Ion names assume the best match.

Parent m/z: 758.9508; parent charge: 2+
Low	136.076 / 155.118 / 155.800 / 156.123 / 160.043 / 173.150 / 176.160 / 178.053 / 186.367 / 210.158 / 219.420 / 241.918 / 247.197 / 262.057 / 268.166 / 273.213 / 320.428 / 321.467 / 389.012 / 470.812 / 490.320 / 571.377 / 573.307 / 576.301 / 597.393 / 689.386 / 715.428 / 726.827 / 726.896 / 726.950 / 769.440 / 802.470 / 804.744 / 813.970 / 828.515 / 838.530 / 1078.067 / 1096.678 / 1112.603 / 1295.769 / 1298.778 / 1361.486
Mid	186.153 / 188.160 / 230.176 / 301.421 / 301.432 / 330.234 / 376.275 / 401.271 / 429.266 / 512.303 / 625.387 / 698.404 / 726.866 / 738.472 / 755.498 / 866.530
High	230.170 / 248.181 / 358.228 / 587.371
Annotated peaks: whole tag (230.170); a1 (330.234); b1 (358.228); y1 (376.275); a2 (401.271); b2 (429.266); y2 (490.320); b3-64 (512.303); b3 (576.301); y3 (587.371); b4-64 (625.387); b4 (689.386); y4-17 (698.404); y4 (715.428); precursor-64^2+ (726.950); b5-64 (738.472); b5 (802.470); y5 (828.515); b6-64 (866.530)
Hits: {"[TMT6plex]-QAM[Oxidation]LLQPNK[TMT6plex]": "99%"}
Elemental formula: C61[13C]8H119N15[15N]2O18S | Calculated monoisotopic mass: 1515.8849 Da | Precursor mass error: +1.4 ppm | Share of listed intensity explained: 63% | Bond coverage: 8 of 8 | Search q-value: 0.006 | Order taken from the database: none

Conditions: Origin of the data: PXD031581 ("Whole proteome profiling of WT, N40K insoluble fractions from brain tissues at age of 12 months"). The sample was taken from Mus musculus. Experimental condition: run type: fraction series; material: hippocampus; time: 12 months of age; extract: RIPA-insoluble fraction (8 M urea, 2% SDS); tmt mix: wild type and N40K transgenic; fraction: 25. The protease used was trypsin. These are HCD spectra acquired on Q Exactive HF.